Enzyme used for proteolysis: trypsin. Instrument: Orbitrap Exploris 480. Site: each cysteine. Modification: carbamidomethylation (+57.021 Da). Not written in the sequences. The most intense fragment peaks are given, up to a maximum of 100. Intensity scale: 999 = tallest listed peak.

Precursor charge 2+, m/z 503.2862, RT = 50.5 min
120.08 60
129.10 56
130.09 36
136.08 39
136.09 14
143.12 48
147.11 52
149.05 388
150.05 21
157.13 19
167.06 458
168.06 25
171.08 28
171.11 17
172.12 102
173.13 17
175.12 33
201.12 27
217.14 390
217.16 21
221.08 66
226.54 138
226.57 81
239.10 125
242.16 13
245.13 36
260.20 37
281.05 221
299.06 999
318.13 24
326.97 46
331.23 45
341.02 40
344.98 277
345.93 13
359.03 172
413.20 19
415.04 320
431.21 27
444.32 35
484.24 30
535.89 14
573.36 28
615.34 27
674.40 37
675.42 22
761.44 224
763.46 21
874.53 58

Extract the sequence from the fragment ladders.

A neutral mass of 1004.558 Da follows from the precursor at m/z 503.2862 with charge 2+.

Beginning at water plus a proton (19.018), read the y ions from the C-terminus:
y1 147.11: +128.09 = K
y2 260.20: +113.09 = L/I
y3 331.23: +71.03 = A
y4 444.32: +113.09 = L/I
y5 573.36: +129.04 = E
y6 674.40: +101.04 = T
y7 761.44: +87.04 = S
y8 874.53: +113.09 = L/I
Spacing between the final y ion and MH+: 131.04 = M

MLSTELALK, calculated mass 1004.558 Da, is the peptide that was matched. The masses do not tell L from I, so that choice is not read from the ladders.

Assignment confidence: almost certain
Identified fragments: 217.14: a(2), 761.44: y(7), 874.53: y(8), 129.10: y(1)-18, 147.11: y(1), 331.23: y(3), 674.40: y(6), 260.20: y(2), 245.13: b(2), 130.09: y(1)-17, 444.32: y(4), 573.36: y(5)